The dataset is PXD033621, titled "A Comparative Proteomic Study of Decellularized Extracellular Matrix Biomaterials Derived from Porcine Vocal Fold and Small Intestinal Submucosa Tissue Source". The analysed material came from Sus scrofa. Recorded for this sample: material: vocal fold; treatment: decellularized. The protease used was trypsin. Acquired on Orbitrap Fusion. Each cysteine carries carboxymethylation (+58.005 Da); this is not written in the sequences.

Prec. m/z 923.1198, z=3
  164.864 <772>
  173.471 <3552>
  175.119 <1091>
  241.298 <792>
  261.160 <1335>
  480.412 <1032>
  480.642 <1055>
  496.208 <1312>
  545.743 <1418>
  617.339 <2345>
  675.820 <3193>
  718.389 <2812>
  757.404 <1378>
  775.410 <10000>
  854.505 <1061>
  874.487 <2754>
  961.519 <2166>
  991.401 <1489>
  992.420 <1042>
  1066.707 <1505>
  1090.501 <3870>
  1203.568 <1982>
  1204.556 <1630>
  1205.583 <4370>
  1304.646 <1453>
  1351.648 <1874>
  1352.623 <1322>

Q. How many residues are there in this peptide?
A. Residue count: 25.

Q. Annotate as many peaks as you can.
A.
  175.119 y1
  261.160 int(IF)
  496.208 b9^2
  545.743 b10^2
  617.339 y5
  675.820 b12^2
  718.389 y6
  757.404 y7-H2O
  775.410 y7
  874.487 y8
  961.519 y9
  991.401 b9
  1203.568 b11
  1205.583 y11
  1304.646 y12

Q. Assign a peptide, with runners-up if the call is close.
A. ACEKDSLADVIFLVDESVGTSQNLR
Confidence: high, 99%
Close rivals: nothing close

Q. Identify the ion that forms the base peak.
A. The ion y7 accounts for m/z 775.410: the last 7 residues (GTSQNLR), charge 1+.

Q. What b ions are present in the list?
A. b9, b10, b11 and b12.